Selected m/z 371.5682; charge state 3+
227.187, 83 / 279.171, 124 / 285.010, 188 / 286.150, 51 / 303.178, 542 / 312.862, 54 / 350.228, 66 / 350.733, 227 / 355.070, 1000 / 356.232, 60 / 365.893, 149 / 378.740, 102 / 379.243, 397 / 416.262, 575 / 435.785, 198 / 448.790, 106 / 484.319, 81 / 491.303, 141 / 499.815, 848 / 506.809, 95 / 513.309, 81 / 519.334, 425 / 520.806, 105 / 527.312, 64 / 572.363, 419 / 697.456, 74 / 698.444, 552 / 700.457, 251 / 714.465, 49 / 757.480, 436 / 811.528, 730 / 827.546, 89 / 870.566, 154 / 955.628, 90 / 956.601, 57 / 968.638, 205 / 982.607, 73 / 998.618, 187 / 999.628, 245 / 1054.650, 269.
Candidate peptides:
  ERIRKGLQL (confidence 0.99)
Modifications: none; Elemental formula: C48H89N17O13; Cleavages seen: 8 of 8; From protein: Pre-mRNA-processing-splicing factor 8 (PRPF8, Q6P2Q9); Protein positions: 1745-1753; Taxon: Homo sapiens
Identified fragments: 714.465 -> y_6 | 827.546 -> y_7 | 698.444 -> z_6 | 811.528 -> z_7 | 484.319 -> z_8++ | 286.150 -> b_2 | 491.303 -> b_8++ | 303.178 -> c_2 | 416.262 -> c_3 | 572.363 -> c_4 | 700.457 -> c_5 | 350.733 -> c_5++ | 757.480 -> c_6 | 379.243 -> c_6++ | 870.566 -> c_7 | 435.785 -> c_7++ | 998.618 -> c_8 | 499.815 -> c_8++ | 968.638 -> z_8+H | 365.893 -> precursor-NH3+++

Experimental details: The sample derives from Homo sapiens. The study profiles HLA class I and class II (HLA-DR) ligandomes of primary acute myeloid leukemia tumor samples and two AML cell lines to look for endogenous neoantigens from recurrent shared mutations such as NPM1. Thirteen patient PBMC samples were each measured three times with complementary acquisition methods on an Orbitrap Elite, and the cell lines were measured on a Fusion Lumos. Experimental condition: clinical group: acute myeloid leukemia; extract: HLA-bound peptides (immunoprecipitation). Proteolytic digestion was not part of the sample preparation. The fragmentation method was EThcD.